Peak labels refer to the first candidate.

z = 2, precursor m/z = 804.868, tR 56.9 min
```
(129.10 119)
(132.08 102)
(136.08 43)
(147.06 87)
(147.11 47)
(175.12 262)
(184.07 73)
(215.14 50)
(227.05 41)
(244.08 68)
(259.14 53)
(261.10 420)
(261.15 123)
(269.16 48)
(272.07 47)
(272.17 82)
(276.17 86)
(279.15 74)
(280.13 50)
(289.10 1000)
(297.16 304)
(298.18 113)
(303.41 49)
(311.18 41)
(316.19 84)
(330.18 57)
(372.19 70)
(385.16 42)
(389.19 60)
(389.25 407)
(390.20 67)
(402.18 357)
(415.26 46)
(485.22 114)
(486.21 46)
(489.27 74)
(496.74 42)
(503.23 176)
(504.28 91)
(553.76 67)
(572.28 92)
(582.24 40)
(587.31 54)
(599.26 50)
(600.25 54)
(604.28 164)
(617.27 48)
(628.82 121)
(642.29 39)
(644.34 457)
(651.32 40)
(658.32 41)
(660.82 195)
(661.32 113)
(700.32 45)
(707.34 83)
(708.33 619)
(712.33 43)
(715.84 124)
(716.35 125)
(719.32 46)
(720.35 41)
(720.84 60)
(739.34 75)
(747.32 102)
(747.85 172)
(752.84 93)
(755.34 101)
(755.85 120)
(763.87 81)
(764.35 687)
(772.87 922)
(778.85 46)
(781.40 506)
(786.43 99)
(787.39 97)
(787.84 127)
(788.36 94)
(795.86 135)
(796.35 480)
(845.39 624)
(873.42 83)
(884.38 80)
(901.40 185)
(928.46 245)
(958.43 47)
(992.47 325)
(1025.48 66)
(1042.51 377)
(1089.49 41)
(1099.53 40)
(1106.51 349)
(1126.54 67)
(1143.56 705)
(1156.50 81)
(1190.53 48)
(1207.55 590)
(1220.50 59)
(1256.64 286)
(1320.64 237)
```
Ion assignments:
289.10	b2+
772.87	prec-CH4SO++
1143.56	y10-CH4SO+
764.35	b6+
845.39	y7+
708.33	y6+
1207.55	y10+
781.40	y7-CH4SO+
796.35	prec-NH3++
644.34	y6-CH4SO+
261.10	a2+
389.25	y3+
1042.51	y9-CH4SO+
402.18	b3+
1106.51	y9+
992.47	y8+
1256.64	y11-CH4SO+
175.12	y1+
928.46	y8-CH4SO+
1320.64	y11+
660.82	y11++
901.40	b7+
503.23	b4+
747.85	y12++
604.28	y10++
795.86	prec-H2O++
628.82	y11-CH4SO++
485.22	b4-H2O+
747.32	b6-NH3+
572.28	y10-CH4SO++
504.28	y4+
276.17	y2+
884.38	b7-NH3+
739.34	y12-NH3++
553.76	y9++
389.19	int. C(pam)LT
1220.50	b10+
600.25	b5-NH3+
259.14	y2-NH3+
599.26	b5-H2O+
215.14	int. LT
1190.53	y10-NH3+
617.27	b5+
958.43	b8+
272.07	b2-NH3+
486.21	b4-NH3+
385.16	b3-NH3+
496.74	y8++
1089.49	y9-NH3+
651.32	y5+
Proposed sequence: NC(pam)LTNFHGM(ox)DLTR - leaning, 75%

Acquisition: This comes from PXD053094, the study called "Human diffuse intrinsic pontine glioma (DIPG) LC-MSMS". The biological material was derived from Homo sapiens. Cleavage enzyme: trypsin. Peptides were fragmented with HCD and the spectra were recorded on Q Exactive HF.